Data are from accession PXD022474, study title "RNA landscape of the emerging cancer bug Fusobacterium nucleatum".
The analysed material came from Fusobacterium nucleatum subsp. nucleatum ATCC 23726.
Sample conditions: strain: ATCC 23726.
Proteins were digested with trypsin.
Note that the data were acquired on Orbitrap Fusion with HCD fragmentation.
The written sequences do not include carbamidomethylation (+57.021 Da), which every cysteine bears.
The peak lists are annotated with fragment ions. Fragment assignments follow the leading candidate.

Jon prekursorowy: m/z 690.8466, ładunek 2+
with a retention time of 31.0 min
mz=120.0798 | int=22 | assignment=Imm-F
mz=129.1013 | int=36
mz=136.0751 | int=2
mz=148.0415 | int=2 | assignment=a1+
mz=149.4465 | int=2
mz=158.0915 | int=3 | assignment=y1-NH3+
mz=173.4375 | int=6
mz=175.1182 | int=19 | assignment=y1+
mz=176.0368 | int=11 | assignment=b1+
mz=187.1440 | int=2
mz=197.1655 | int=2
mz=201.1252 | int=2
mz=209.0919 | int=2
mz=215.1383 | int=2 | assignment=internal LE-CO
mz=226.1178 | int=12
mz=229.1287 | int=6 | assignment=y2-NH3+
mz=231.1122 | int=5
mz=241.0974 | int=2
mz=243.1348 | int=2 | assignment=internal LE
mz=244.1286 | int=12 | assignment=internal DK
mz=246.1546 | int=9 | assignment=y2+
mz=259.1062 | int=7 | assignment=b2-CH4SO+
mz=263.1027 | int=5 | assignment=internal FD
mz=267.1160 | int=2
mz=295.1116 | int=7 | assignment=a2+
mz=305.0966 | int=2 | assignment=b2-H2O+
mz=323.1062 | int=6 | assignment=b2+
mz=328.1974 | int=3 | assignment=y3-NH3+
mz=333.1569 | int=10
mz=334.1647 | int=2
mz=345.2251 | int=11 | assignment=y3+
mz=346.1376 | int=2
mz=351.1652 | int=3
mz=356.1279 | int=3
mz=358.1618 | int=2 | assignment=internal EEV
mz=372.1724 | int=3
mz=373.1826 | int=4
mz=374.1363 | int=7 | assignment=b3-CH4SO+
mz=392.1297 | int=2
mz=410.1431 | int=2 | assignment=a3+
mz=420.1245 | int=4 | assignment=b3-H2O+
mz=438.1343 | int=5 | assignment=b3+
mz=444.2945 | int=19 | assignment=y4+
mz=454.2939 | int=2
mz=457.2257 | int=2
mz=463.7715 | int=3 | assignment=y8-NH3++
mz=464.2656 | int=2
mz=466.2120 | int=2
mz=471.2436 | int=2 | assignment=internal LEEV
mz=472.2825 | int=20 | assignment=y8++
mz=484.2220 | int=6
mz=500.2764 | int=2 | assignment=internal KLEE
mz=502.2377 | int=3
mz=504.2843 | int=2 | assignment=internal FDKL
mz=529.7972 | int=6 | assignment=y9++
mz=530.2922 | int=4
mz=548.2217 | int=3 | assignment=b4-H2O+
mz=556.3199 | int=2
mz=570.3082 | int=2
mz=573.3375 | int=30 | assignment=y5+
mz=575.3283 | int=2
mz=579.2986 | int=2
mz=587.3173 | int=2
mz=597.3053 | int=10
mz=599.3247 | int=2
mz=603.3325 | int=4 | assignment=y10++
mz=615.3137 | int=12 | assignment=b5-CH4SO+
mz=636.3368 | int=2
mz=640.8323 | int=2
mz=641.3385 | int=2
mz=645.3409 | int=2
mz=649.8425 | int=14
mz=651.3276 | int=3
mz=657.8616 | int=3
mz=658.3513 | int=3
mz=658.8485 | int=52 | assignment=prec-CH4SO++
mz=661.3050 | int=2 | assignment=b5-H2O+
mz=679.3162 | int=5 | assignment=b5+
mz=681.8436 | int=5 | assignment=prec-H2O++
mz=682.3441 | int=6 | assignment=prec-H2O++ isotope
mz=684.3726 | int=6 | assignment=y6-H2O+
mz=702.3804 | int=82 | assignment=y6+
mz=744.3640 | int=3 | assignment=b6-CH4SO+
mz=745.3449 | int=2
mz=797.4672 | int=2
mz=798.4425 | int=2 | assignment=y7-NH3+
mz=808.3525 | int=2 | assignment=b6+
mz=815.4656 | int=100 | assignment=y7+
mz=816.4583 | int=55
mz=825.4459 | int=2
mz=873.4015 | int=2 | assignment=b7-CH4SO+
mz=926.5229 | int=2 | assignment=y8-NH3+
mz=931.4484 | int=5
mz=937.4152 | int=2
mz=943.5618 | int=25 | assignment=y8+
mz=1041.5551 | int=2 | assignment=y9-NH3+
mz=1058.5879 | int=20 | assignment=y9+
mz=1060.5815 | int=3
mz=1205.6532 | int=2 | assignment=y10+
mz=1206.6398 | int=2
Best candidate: (+27.99)-M(+15.99)FDKLEEVVAR (prob. 90%)
Modifications: formylation on the N-terminus and oxidation on M1
Calculated mass: 1379.6755 Da
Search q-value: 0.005
From protein: Peptide chain release factor 1 (prfA, Q8R5W0)
Organism: Fusobacterium nucleatum
Observed mass: 1379.679 Da